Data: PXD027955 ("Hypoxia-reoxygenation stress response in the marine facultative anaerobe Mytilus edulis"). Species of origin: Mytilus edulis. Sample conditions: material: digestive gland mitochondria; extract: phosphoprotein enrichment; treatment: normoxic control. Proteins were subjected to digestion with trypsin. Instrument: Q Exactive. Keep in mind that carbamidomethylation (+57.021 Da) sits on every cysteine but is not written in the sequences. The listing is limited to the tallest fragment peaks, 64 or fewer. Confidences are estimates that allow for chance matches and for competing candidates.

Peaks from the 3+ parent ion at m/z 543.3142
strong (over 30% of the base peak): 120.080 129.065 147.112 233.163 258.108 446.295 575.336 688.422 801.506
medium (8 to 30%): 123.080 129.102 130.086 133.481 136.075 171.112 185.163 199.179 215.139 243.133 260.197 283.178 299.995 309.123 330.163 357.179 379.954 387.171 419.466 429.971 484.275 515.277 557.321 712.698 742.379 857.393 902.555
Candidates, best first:
1) GAELINQTLIESVLK	high, 99%
Mods: none
Elemental formula: C72H126N18O24
Mass error: +0.9 ppm
Share of listed intensity explained: 56%
Cleavages seen: 10 of 14
Observed mass: 1626.921 Da
Order taken from the database: G1-A2, N6-Q7, S12-V13
Ion assignments:
- 129.065: b2
- 129.102: y1-H2O
- 130.086: y1-NH3
- 147.112: y1
- 215.139: y4-NH3^2
- 243.133: int(EL)
- 258.108: b3
- 260.197: y2
- 330.163: int(IES)
- 446.295: y4
- 484.275: b5
- 557.321: y5-H2O
- 575.336: y5
- 688.422: y6
- 801.506: y7
- 902.555: y8